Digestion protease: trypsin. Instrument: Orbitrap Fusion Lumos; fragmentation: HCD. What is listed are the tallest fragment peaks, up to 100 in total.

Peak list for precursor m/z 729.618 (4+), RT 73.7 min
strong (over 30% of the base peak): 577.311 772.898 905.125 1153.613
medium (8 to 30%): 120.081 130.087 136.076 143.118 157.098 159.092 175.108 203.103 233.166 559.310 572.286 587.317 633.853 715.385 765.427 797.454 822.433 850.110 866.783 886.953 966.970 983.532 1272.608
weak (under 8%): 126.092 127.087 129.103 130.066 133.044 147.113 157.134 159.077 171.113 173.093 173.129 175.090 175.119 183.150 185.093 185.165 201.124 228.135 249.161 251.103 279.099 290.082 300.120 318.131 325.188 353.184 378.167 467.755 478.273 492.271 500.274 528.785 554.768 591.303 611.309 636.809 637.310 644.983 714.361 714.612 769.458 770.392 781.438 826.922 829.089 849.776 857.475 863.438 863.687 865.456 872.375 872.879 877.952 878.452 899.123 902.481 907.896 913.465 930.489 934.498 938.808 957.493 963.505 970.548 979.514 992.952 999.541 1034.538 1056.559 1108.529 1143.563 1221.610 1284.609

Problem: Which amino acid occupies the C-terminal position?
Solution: R (arginine).

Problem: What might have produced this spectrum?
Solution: TTDIRPIWC[Carbamidomethyl]EVDYLPGPHGTAIFTR
Assignment confidence: very high

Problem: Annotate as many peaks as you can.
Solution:
120.081 F immonium
133.044 C(cam) immonium
136.076 Y immonium
159.077 internal GT
159.092 W immonium
173.093 internal TA
175.108 a2
175.119 y1
185.093 b2-H2O
203.103 b2
251.103 internal DY-CO
279.099 internal DY
290.082 internal C[Carbamidomethyl]E
300.120 b3-H2O
318.131 b3
378.167 internal VDY
492.271 b8^2+
500.274 y9^2+
528.785 y10^2+
572.286 b9^2+
577.311 y11^2+
587.317 b5
633.853 y12^2+
636.809 b10^2+
637.310 b10^2+ isotope
644.983 y17^3+
715.385 y13^2+
765.427 y7
769.458 a7
772.898 y14^2+
797.454 b7
822.433 y15^2+
829.089 y21^3+
866.783 y22^3+
877.952 y16-H2O^2+
878.452 y16-H2O^2+ isotope
886.953 y16^2+
902.481 y8
905.125 y23^3+
938.808 y24^3+
966.970 y17^2+
983.532 b8
999.541 y9
1056.559 y10
1143.563 b9
1153.613 y11
1272.608 b10

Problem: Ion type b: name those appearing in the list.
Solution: b2, b3, b5, b7, b8, b9 and b10.

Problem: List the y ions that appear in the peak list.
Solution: y1, y7, y8, y9, y10, y11, y12, y13, y14, y15, y16, y17, y21, y22, y23 and y24.